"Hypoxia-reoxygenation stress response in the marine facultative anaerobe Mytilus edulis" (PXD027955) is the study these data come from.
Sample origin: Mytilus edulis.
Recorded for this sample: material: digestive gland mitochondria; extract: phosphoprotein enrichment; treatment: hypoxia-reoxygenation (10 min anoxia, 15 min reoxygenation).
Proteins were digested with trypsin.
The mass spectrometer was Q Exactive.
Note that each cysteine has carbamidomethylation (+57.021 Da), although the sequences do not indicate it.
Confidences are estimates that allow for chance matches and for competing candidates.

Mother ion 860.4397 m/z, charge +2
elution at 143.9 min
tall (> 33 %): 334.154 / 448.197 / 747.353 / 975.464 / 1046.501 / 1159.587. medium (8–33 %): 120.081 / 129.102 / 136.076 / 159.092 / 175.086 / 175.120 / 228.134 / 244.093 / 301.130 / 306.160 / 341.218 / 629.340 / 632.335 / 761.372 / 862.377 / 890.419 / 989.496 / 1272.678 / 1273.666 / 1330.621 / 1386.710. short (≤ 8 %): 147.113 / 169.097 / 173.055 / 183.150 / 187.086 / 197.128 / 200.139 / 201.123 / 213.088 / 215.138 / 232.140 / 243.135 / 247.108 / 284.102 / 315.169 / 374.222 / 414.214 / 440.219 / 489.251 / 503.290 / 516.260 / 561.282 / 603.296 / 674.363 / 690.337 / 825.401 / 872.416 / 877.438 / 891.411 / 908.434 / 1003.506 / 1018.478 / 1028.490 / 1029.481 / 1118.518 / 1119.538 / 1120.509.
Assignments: 175.120 [y1 +R] | 489.251 [y3 +WQ] | 603.296 [y4 +N] | 690.337 [y5 +S] | 747.353 [y6 +G] | 862.377 [y7 +D] | 975.464 [y8 +L] | 1046.501 [y9 +A] | 1159.587 [y10 +L] | 1272.678 [y11 +L] | 1386.710 [y12 +N] | 334.154 [b2 +FW] | 448.197 [b3 +N] | 561.282 [b4 +L] | 674.363 [b5 +L] | 1028.490 [y9-H2O] | 1029.481 [y9-NH3] | 306.160 [a2] | 173.055 [int. DG] | 200.139 [int. NL-CO] | 228.134 [int. NL] | 301.130 [int. WN] | 341.218 [int. NLL] | 414.214 [int. WNL] | 120.081 [immonium F] | 159.092 [immonium W]
Potential peptides:
1. FWNLLALDGSNWQR [90%]
Formula: C80H114N22O21; Calculated mass: 1718.8529 Da; Error: +6.9 ppm; Backbone bonds with an ion: 11 of 13; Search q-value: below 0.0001; From protein: FBXL2_20 (MEDL_15824, A0A8S3R368); Taxon: Mytilus edulis; Precursor neutral mass: 1718.865 Da